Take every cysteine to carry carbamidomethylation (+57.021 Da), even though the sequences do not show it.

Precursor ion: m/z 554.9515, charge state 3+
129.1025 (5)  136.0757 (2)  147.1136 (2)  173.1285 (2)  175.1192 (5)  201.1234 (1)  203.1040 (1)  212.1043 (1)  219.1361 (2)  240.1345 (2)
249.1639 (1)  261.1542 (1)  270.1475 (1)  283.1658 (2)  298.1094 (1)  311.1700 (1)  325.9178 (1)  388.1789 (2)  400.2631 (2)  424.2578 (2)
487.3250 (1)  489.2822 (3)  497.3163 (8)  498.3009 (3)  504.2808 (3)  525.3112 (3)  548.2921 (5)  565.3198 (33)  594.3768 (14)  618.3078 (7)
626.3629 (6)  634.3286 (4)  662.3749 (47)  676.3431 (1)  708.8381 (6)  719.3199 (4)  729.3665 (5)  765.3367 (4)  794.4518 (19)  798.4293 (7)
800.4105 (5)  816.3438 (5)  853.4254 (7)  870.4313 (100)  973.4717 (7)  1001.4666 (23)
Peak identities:
y1	175.1192
y5	565.3198
y5²⁺	283.1658
y6	662.3749
b4	498.3009
b5	626.3629
b7	870.4313
b8	1001.4666
b12²⁺	676.3431
y5-NH3	548.2921
a8	973.4717
Proposed peptides: {"RIVEQEDMPPVGHR": 0.99}
Mods: none | Chemical formula: C70H115N23O22S | Precursor error: +1.1 ppm | Bond coverage: 7 of 13 | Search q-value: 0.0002 | Organism: Chlamydomonas reinhardtii | Precursor neutral mass: 1661.833 Da

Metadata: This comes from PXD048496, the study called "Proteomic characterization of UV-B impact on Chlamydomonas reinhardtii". In terms of species, the sample is from Chlamydomonas reinhardtii. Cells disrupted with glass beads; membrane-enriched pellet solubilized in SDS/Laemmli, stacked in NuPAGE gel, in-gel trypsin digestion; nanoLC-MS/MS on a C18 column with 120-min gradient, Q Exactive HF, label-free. Recorded for this sample: material: cells, membrane-enriched pellet; treatment: UV-B; time: 16 h; medium: High Salt Medium. The protease used was trypsin. MS instrument: Q Exactive HF.